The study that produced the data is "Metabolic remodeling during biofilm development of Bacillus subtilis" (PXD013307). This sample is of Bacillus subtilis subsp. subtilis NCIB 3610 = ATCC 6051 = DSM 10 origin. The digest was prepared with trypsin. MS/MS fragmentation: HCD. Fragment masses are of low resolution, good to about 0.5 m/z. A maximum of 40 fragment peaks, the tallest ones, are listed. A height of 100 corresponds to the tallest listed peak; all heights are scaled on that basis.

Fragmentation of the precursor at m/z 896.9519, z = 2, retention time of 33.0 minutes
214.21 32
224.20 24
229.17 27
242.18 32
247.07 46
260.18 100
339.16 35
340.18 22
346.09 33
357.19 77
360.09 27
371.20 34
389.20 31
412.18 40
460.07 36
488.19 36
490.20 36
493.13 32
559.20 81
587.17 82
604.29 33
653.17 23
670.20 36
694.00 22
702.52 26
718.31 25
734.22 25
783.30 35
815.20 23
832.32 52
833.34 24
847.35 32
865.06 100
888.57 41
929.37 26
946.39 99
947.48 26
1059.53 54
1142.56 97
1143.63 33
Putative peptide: KIDMVM[+15.9949]INNNNTELK (prob. 99%)
Modified residues: oxidation on M6 | Formula: C74H129N21O26S2 | Monoisotopic mass: 1791.8859 Da | Error: +1.9 ppm | Explained intensity: 55% | Bond coverage: 12 of 14 | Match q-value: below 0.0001 | Source protein: Oligopeptide-binding protein OppA (oppA, P24141) | Protein positions: 247-261 | Observed mass: 1791.889 Da | Residues whose order the peaks leave open: K1-I2, L14-K15
Peaks accounted for:
214.21,a2
224.20,b2-H2O
242.18,b2
260.18,y2
339.16,b3-H2O
357.19,b3
389.20,y3
488.19,b4
490.20,y4
587.17,b5
604.29,y5
653.17,y11++
694.00,b12-H2O++
718.31,y6
734.22,b6
832.32,y7
833.34,y7 iso1
847.35,b7
929.37,y8-NH3
946.39,y8
947.48,y8 iso1
1059.53,y9